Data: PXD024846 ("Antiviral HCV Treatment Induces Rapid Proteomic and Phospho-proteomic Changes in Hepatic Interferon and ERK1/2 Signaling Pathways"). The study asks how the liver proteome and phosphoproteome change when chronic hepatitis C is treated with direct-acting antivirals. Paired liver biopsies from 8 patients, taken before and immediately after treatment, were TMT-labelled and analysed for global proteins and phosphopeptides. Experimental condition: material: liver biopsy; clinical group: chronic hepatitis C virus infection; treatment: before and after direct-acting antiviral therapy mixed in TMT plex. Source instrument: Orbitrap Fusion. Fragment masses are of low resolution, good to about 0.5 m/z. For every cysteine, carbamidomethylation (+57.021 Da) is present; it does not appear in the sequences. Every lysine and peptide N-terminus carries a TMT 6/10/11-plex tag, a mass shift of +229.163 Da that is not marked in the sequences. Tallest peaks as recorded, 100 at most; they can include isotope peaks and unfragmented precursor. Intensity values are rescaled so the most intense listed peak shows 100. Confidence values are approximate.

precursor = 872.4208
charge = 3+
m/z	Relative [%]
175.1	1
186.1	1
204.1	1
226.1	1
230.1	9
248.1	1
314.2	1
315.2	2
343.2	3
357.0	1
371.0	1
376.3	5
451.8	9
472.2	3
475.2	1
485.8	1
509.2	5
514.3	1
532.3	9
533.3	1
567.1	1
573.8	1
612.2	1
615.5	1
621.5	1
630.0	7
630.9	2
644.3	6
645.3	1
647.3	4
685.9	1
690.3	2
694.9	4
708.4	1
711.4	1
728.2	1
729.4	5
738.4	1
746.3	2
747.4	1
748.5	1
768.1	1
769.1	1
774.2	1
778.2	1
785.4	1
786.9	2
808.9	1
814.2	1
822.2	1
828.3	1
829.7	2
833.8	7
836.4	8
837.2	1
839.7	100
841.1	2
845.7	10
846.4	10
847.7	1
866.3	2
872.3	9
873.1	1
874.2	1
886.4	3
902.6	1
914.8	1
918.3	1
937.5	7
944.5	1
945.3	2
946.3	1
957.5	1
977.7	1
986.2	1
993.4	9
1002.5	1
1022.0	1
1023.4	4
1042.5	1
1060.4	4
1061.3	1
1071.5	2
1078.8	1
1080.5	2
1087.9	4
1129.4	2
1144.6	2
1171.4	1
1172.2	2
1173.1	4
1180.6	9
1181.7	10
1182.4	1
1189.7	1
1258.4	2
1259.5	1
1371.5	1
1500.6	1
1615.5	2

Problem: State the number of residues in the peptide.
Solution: 19 residues long.

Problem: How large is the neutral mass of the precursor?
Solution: (m/z − 1.00728) × 3 = 2614.241 Da.

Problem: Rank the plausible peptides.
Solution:
1. LEGDSDVDS(ph)ELEDRVDGVK [99%]

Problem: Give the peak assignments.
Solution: a_1 315.2, b_1 343.2, y_1 376.3, y_6^2+ 451.8, b_2 472.2, y_7^2+ 509.2, y_3 532.3, y_3 isotope 533.3, b_10-H3PO4^2+ 630.0, b_4 644.3, b_4 isotope 645.3, y_4 647.3, y_10^2+ 694.9, y_5 746.3, y_5 isotope 747.4, parent-H3PO4^3+ 839.7, b_6 846.4, b_14-H3PO4^2+ 886.4, y_15-H3PO4^2+ 937.5, b_7 945.3, b_7 isotope 946.3, b_16-H3PO4^2+ 993.4, y_17-H3PO4^2+ 1023.4, b_8 1060.4, b_8 isotope 1061.3, y_18-H3PO4^2+ 1087.9, b_9-H3PO4 1129.4, b_11-H3PO4 1371.5, b_12-H3PO4 1500.6

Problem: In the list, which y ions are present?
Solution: y1, y3, y4, y5, y6, y7 and y10.

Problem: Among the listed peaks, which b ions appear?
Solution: b1, b2, b4, b6, b7 and b8.

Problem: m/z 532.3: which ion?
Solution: m/z: 532.3 | Ion: y_3 | Description: the last 3 residues (GVK), charge 1+